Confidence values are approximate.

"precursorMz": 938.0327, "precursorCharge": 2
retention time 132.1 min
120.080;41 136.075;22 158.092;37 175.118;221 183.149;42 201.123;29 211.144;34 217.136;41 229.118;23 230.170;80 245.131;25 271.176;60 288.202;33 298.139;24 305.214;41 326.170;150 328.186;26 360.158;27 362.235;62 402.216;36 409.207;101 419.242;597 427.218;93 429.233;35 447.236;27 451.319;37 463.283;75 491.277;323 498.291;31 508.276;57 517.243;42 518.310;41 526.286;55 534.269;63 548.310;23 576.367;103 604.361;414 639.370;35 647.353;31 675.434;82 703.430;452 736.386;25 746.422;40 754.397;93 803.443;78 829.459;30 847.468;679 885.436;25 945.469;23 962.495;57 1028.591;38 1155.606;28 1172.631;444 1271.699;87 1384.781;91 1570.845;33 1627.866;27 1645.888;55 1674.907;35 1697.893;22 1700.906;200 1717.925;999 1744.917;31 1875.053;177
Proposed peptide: [TMTpro]-GELVPLDTVLDMLR
Confidence: 0.99
Modifications: a TMTpro tag on the N-terminus; Elemental formula: C77[13C]7H144N18[15N]2O25S; Calculated monoisotopic mass: 1874.0508 Da; Cleavages seen: 12 of 13; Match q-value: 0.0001; Measured neutral mass: 1874.051 Da; Order taken from the database: P5-L6
Annotation: 847.468 y7; 419.242 y3; 703.430 b4; 1172.631 y10; 604.361 b3; 491.277 b2; 175.118 y1; 1875.053 parent; 326.170 internal PLD; 576.367 a3; 427.218 internal PLDT; 1384.781 y12; 1271.699 y11; 675.434 a4; 463.283 a2; 534.269 y4; 362.235 b1; 271.176 y2-NH3; 962.495 y8; 526.286 internal PLDTV; 517.243 y4-NH3; 183.149 internal PL-CO; 217.136 internal ML-CO; 305.214 tag ion; 746.422 y6; 1028.591 b7; 158.092 y1-NH3; 402.216 y3-NH3; 429.233 internal LDTV; 639.370 internal PLDTVL; 211.144 internal PL; 288.202 y2; 647.353 y5; 829.459 y7-H2O; 201.123 internal TV; 1155.606 y10-NH3; 360.158 internal LDM; 328.186 internal VLD; 245.131 internal ML; 945.469 y8-NH3; 229.118 internal LD

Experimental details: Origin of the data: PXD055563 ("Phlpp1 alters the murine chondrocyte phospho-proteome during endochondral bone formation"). The sample originates from Mus musculus. The sample: material: chondrocytes; extract: total protein (unenriched); fraction: 11. enzyme=trypsin. MS instrument: Orbitrap Fusion Lumos.